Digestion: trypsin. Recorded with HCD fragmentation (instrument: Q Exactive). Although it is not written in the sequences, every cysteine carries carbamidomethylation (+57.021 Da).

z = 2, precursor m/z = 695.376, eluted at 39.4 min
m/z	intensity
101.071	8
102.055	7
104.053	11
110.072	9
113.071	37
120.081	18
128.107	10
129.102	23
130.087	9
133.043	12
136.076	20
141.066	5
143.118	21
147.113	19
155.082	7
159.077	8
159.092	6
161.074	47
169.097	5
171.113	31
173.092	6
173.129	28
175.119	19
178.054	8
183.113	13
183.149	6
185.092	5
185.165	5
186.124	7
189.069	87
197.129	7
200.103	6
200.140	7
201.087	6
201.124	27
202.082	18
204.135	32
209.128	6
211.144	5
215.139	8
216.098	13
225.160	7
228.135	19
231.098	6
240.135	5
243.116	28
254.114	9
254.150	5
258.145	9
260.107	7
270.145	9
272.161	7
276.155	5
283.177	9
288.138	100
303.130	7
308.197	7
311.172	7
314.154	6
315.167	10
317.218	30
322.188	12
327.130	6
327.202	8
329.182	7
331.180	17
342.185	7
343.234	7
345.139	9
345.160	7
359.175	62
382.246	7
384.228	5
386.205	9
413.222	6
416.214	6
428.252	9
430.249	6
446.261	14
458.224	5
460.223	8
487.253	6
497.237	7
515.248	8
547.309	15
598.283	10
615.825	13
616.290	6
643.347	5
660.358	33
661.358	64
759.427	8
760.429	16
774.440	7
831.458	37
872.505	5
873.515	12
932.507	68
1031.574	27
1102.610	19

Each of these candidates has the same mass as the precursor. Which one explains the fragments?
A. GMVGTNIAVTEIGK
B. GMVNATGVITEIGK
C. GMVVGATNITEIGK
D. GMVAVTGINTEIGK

D fits best.

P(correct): 99%
Assigned peaks: b3 = 288.138, b2 = 189.069, y9 = 932.507, y6 = 661.358, b4 = 359.175, a2 = 161.074, y8 = 831.458, y2 = 204.135, VA internal = 171.113, y3 = 317.218, VT-CO internal = 173.129, VT internal = 201.124, y10 = 1031.574, y1-H2O = 129.102, VA-CO internal = 143.118, y11 = 1102.610, y1 = 147.113, IN internal = 228.135, a4 = 331.180, y5 = 547.309, y4 = 446.261, NT internal = 216.098, VT-H2O internal = 183.113, immonium M = 104.053, TGIN internal = 386.205, NTE internal = 345.139, y1-NH3 = 130.087, VTG internal = 258.145, y4-H2O = 428.252, TG internal = 159.077, y2-H2O = 186.124, AVT internal = 272.161, immonium E = 102.055, IN-CO internal = 200.140, y7 = 774.440, INT internal = 329.182, INT-H2O internal = 311.172, NTE-H2O internal = 327.130, TE internal = 231.098, AVT-H2O internal = 254.150, VTG-H2O internal = 240.135, INTE internal = 458.224, TG-H2O internal = 141.066, y6-H2O = 643.347